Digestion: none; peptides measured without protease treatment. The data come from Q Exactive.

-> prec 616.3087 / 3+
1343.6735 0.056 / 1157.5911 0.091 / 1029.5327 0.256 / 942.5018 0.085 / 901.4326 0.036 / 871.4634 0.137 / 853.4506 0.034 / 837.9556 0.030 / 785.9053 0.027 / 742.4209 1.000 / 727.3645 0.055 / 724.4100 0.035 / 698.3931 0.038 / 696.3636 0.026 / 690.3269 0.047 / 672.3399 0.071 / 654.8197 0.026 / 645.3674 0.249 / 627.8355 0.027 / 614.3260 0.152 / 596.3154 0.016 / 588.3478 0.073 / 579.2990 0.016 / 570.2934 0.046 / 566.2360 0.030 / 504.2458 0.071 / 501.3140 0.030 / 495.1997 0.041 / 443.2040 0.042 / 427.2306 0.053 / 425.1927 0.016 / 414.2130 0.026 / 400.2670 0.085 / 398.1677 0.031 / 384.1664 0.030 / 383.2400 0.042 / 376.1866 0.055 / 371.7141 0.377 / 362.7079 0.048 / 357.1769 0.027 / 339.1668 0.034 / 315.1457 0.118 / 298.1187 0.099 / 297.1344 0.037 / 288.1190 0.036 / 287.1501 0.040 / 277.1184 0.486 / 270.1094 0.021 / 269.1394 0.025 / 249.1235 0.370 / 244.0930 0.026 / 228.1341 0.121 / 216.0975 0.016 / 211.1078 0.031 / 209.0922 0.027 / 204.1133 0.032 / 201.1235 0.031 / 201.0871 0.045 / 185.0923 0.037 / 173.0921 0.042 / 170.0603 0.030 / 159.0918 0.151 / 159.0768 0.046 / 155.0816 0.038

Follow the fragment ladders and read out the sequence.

For the precursor at m/z 616.3087 in charge state 3+, the neutral mass is 1845.904 Da.

The y series goes from the C-terminus, and its starting value is water plus a proton (19.018):
y(n) 400.2670: +381.2492 = a gap, left open
y(n) 501.3140: +101.0470 = T
y(n) 588.3478: +87.0338 = S
y(n) 645.3674: +57.0196 = G
y(n) 742.4209: +97.0535 = P
y(n) 871.4634: +129.0425 = E
y(n) 942.5018: +71.0384 = A
y(n) 1029.5327: +87.0309 = S
y(n) 1157.5911: +128.0584 = Q
y(n) 1343.6735: +186.0824 = W
Step from the last y ion to MH+: 503.24 = a gap, left open

Reading from the N-terminal end, the b series starts at a proton (1.007):
b2 277.1184: +276.1111 = a gap, perhaps E + F
b3 376.1866: +99.0682 = V
b4 504.2458: +128.0592 = Q
b5 690.3269: +186.0811 = W

These steps get as far as [gap 276.1111]VQWQSAEPGST[gap 381.2492], leaving the gaps open.

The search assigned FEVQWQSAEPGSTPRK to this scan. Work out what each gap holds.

FE weighs 276.111, for the gap of 276.1111.
PRK weighs 381.249, for the gap of 381.2492.
Whole peptide: calculated 1845.901 Da, measured 1845.904.

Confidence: 0.99
Peak identities: [(400.2670, "y3"), (501.3140, "y4"), (588.3478, "y5"), (645.3674, "y6"), (742.4209, "y7"), (371.7141, "y7^2+"), (871.4634, "y8"), (942.5018, "y9"), (1029.5327, "y10"), (1157.5911, "y11"), (579.2990, "y11^2+"), (1343.6735, "y12"), (672.3399, "y12^2+"), (785.9053, "y14^2+"), (277.1184, "b2"), (376.1866, "b3"), (504.2458, "b4"), (690.3269, "b5"), (383.2400, "y3-NH3"), (724.4100, "y7-H2O"), (362.7079, "y7-H2O^2+"), (853.4506, "y8-H2O"), (427.2306, "y8-H2O^2+"), (570.2934, "y11-H2O^2+"), (727.3645, "y13-H2O^2+"), (249.1235, "a2"), (155.0816, "int. PG"), (159.0768, "int. SA"), (173.0921, "int. AE-CO"), (201.0871, "int. AE"), (216.0975, "int. QS"), (228.1341, "int. VQ"), (270.1094, "int. SAE-H2O"), (287.1501, "int. QW-CO"), (288.1190, "int. SAE"), (315.1457, "int. QW"), (339.1668, "int. EVQ-H2O"), (357.1769, "int. EVQ"), (414.2130, "int. VQW"), (443.2040, "int. QWQ"), (596.3154, "int. PGSTPR"), (159.0918, "Imm-W")]